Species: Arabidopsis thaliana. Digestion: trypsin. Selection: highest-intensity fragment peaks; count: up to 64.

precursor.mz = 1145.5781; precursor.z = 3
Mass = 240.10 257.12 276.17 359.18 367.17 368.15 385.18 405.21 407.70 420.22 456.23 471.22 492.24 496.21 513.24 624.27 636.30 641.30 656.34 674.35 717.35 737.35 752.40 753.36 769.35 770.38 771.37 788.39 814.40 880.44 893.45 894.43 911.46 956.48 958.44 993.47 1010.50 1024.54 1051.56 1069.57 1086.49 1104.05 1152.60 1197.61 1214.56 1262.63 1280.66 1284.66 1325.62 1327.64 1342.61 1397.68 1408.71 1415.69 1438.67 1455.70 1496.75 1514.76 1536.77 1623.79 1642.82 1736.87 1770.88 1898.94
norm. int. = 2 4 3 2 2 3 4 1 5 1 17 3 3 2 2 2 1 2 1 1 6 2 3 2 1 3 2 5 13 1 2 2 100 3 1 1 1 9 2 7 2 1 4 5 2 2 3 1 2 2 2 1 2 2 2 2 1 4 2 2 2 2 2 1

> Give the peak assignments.
| m/z | ion |
|---|---|
| 257.12 | internal QQ |
| 276.17 | y2 |
| 359.18 | y6 2+ |
| 385.18 | internal QQQ |
| 405.21 | y3 |
| 407.70 | y7 2+ |
| 420.22 | internal PPPQ |
| 456.23 | y8 2+ |
| 471.22 | internal PGTTN |
| 492.24 | y4 |
| 513.24 | internal QQQQ |
| 636.30 | internal PPPQSE |
| 656.34 | b7-H2O |
| 674.35 | b7 |
| 717.35 | y6 |
| 770.38 | b8-H2O |
| 771.37 | b8-NH3 |
| 788.39 | b8 |
| 814.40 | y7 |
| 893.45 | y8-H2O |
| 894.43 | y8-NH3 |
| 911.46 | y8 |
| 956.48 | b10 |
| 1024.54 | y9 |
| 1051.56 | b11-H2O |
| 1069.57 | b11 |
| 1152.60 | y10 |
| 1262.63 | y11-H2O |
| 1280.66 | y11 |
| 1284.66 | b13 |
| 1397.68 | b14-H2O |
| 1408.71 | y12 |
| 1415.69 | b14 |
| 1496.75 | b15-H2O |
| 1514.76 | b15 |
| 1536.77 | y13 |
| 1623.79 | y29-H2O 2+ |
| 1642.82 | b16 |
| 1770.88 | b17 |
| 1898.94 | b18 |

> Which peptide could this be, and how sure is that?
LGFPGTTNPAIQSMVQQQQQQQLPPPQSETR, 99%

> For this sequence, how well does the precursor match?
The theoretical value, m/z 1145.5756, yields a relative error of +2.2 ppm.